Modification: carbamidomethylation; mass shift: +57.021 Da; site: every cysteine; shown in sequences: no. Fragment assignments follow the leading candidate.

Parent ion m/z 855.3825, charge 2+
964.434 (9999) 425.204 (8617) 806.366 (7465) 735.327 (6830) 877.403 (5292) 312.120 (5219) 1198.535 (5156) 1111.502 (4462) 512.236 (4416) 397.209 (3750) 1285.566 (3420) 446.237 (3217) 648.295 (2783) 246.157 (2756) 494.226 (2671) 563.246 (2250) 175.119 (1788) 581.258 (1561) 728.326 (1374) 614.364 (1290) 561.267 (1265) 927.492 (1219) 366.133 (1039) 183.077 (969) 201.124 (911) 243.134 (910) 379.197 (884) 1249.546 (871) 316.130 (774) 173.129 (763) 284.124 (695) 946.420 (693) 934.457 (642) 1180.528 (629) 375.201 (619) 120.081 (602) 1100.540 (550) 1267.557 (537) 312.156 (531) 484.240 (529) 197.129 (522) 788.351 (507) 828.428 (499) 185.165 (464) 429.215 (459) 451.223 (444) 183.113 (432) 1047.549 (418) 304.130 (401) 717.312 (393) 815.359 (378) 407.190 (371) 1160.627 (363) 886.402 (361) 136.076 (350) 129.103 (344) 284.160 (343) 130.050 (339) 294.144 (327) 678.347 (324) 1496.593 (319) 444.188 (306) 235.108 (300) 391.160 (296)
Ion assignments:
175.12,y1 +R
246.16,y2 +A
375.20,y3 +E
446.24,y4 +A
561.27,y5 +D
648.30,y6 +S
735.33,y7 +S
806.37,y8 +A
877.40,y9 +A
964.43,y10 +S
1111.50,y11 +F
1198.54,y12 +S
1285.57,y13 +S
183.08,b2 +[-17.0265]-QA
312.12,b3 +E
425.20,b4 +L
512.24,b5 +S
429.22,y4-NH3
717.31,y7-H2O
788.35,y8-H2O
946.42,y10-H2O
1180.53,y12-H2O
1267.56,y13-H2O
407.19,b4-H2O
494.23,b5-H2O
581.26,b6-H2O
728.33,b7-H2O
815.36,b8-H2O
886.40,b9-H2O
284.12,a3
397.21,a4
484.24,a5
173.13,LS-CO internal
183.11,LS-H2O internal
201.12,LS internal
235.11,SF internal
243.13,EL internal
120.08,immonium F
Proposed sequence: [-17.0265]-QAELSSFSAASSDAEAR
Match confidence: 99%
Mods: cyclisation to pyroglutamate on the N-terminus
Theoretical neutral mass: 1708.7540 Da
Precursor error: -2.1 ppm
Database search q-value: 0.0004
Taxon: Sordaria macrospora
Order not fixed by the main ion series: Q1-A2

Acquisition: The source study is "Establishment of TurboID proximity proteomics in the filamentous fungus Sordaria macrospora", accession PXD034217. organism=Sordaria macrospora. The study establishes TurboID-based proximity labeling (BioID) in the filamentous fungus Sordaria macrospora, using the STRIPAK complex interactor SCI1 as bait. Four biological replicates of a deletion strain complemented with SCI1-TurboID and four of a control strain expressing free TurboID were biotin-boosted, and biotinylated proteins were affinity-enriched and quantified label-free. Conditions of this sample: material: mycelium; medium: Sordaria Westergaard's medium with 50 nM biotin and 40 mg/L arginine; time: 4 days growth; treatment: biotin boost 10 µM, 30 min; extract: biotin affinity purification (Strep-Tactin). Enzyme: trypsin. Data were collected on Q Exactive HF. Peaks come from MaxQuant's processed lists, in which most multiply charged fragments are given as 1+.